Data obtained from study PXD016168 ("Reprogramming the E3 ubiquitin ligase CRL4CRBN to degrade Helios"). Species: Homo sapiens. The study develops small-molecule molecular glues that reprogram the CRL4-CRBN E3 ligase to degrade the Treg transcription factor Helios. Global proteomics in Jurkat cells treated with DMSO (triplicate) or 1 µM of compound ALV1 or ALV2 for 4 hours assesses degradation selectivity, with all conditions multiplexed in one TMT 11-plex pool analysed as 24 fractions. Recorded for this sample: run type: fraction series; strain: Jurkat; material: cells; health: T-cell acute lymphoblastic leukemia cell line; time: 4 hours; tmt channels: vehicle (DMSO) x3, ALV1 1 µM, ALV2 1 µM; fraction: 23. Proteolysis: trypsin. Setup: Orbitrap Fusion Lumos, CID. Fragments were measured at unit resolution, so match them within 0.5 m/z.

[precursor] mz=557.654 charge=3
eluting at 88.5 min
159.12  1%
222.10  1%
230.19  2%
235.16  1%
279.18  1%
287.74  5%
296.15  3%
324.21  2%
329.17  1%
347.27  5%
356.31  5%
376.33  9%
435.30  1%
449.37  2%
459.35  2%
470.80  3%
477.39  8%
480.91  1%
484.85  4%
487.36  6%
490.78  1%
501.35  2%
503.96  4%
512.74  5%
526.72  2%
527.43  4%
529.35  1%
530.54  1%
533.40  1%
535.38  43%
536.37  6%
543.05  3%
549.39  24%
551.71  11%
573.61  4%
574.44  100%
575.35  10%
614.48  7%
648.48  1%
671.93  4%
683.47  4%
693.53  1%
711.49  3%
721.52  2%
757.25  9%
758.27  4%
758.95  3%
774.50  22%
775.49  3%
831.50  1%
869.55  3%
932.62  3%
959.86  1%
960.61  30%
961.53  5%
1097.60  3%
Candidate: (+229.16)-VTALC(+57.02)WHPTK(+229.16)
Estimated probability: 99%
PTMs: a TMT 6/10/11-plex tag on the N-terminus, carbamidomethylation on C5 and a TMT 6/10/11-plex tag on K10
Formula: C71[13C]8H125N17[15N]2O18S
Calculated monoisotopic mass: 1669.9380 Da
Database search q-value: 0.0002
Precursor neutral mass: 1669.940 Da
Order taken from the database: T2-A3
Annotation:
y(3): 574.44
b(6): 960.61
b(7)^2: 549.39
b(5): 774.50
prec-18^3: 551.71
y(3) M+1: 575.35
y(1): 376.33
y(2): 477.39
b(4): 614.48
y(4)^2: 356.31
y(3)^2: 287.74
b(6) M+1: 961.53
y(9)^2: 671.93
b(7): 1097.60
y(4): 711.49
b(5) M+1: 775.49
b(3): 501.35
y(2)-18: 459.35
imm(W): 159.12